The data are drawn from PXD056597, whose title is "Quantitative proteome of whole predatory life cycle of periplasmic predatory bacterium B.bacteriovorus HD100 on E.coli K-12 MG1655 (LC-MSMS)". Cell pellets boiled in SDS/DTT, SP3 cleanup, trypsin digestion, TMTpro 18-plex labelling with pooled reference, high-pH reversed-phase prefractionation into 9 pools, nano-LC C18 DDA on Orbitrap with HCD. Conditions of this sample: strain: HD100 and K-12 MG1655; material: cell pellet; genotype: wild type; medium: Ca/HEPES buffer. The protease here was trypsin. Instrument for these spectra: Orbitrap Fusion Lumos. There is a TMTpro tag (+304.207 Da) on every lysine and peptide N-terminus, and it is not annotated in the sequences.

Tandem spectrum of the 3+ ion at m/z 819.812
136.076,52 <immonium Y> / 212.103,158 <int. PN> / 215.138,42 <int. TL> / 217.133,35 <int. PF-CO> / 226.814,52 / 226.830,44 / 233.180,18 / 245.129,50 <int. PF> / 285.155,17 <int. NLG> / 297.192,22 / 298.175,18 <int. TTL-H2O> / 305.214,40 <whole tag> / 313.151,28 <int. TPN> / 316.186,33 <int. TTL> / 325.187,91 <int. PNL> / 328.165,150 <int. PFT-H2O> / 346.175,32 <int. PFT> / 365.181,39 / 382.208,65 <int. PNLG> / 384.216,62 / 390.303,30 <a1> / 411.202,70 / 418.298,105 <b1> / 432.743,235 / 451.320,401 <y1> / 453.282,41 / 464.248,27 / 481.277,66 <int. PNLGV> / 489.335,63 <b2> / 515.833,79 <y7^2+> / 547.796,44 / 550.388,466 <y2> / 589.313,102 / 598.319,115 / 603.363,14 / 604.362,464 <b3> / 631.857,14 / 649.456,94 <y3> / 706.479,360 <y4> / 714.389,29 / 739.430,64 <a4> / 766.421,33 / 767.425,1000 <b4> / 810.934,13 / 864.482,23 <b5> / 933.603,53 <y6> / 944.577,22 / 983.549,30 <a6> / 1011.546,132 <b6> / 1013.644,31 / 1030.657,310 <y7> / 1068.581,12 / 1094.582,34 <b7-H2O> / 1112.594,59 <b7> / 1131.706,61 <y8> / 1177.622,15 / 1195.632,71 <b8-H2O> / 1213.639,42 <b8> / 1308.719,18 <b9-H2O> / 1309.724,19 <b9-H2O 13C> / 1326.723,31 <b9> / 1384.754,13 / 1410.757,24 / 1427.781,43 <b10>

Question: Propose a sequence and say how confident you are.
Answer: IADYPFTTLTPNLGVVK
Match probability: 99%
Other contenders: none in contention

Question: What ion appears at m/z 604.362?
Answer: That's b3 at m/z 604.362, in other words the first 3 residues (IAD), charge 1+.

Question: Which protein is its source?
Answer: GTPase Obg (obg, Q6MGS5), residues 184 to 200.

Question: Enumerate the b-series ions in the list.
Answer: b1, b2, b3, b4, b5, b6, b7, b8, b9 and b10.

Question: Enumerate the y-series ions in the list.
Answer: y1, y2, y3, y4, y6, y7 and y8.